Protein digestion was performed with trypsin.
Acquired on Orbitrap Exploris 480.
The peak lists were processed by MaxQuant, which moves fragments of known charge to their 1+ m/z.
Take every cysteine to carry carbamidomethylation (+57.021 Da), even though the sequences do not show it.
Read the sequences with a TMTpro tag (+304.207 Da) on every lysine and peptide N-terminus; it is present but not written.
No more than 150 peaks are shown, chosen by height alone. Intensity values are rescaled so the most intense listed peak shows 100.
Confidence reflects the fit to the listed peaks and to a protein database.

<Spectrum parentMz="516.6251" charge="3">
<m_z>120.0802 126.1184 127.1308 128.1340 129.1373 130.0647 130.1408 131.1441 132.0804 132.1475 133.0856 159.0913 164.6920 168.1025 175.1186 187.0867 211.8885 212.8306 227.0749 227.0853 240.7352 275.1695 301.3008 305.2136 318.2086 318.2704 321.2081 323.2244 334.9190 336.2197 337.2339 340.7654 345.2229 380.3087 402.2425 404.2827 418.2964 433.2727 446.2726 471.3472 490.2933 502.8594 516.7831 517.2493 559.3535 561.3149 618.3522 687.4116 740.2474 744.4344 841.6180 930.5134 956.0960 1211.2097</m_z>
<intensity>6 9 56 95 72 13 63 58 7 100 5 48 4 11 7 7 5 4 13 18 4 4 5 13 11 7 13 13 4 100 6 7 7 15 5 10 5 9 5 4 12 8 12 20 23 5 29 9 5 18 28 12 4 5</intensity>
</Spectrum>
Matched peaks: 132.1475 reporter ion; 128.1340 reporter ion; 129.1373 reporter ion; 130.1408 reporter ion; 131.1441 reporter ion; 127.1308 reporter ion; 159.0913 imm. W; 618.3522 b3; 559.3535 y5; 744.4344 y7; 305.2136 whole tag; 930.5134 y8; 490.2933 b2; 126.1184 reporter ion; 433.2727 b1; 687.4116 y6; 175.1186 y1; 345.2229 y3; 446.2726 y4
Top hit: QGQWGQLTLGR (99%)
Error: -0.4 ppm; Matched intensity: 62%; Cleavages seen: 9 of 10; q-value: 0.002; Precursor neutral mass: 1546.853 Da; Specificity: one end was not made by the enzyme